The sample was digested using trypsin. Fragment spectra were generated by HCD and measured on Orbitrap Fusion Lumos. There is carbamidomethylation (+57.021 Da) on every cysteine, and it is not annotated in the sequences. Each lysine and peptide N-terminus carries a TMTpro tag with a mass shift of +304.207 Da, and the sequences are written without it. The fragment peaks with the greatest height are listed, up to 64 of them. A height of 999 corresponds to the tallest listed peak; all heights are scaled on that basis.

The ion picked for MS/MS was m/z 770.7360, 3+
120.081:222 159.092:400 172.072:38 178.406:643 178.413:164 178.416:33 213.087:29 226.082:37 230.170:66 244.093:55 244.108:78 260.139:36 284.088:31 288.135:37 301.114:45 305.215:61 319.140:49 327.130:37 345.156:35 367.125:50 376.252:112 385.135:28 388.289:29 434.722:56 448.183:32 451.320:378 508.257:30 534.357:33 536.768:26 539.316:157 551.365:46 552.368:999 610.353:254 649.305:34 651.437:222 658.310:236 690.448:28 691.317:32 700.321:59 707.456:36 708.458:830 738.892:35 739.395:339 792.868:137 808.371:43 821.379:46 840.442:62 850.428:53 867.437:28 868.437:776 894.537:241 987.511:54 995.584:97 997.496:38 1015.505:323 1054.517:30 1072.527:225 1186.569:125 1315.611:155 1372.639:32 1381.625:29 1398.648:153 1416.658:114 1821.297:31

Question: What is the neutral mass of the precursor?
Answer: First m/z − 1.00728, then × 3: 2309.186 Da.

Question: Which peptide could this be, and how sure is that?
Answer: AYAEEFGNETWGVTK
Conf.: 99%
Runners-up: nothing close

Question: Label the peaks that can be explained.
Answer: y1 451.320; y2 552.368; y3 651.437; y4 708.458; y5 894.537; y6 995.584; b1 376.252; b2 539.316; b3 610.353; b4 739.395; b5 868.437; b6 1015.505; b7 1072.527; b8 1186.569; b9 1315.611; b10 1416.658; y2-H2O 534.357; y4-H2O 690.448; b5-H2O 850.428; b6-H2O 997.496; b7-H2O 1054.517; b10-H2O 1398.648; a5 840.442; a6 987.511; int. GN 172.072; int. NE-H2O 226.082; int. NE 244.093; int. WG 244.108; int. TW-CO 260.139; int. TW 288.135; int. GNE 301.114; int. FGN 319.140; int. TWG 345.156; int. EFGN 448.183; imm. F 120.081; imm. W 159.092; whole tag 305.215

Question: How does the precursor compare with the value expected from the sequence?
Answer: The mass error is +1.6 ppm, as the calculated m/z is 770.7348.

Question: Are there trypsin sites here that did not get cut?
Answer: No site was missed.

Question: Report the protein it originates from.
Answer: Calreticulin (CALR, P27797), residues 337 to 351.

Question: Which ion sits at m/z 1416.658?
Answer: The identity of the m/z 1416.658 peak is b10: the first 10 residues (AYAEEFGNET), charge 1+.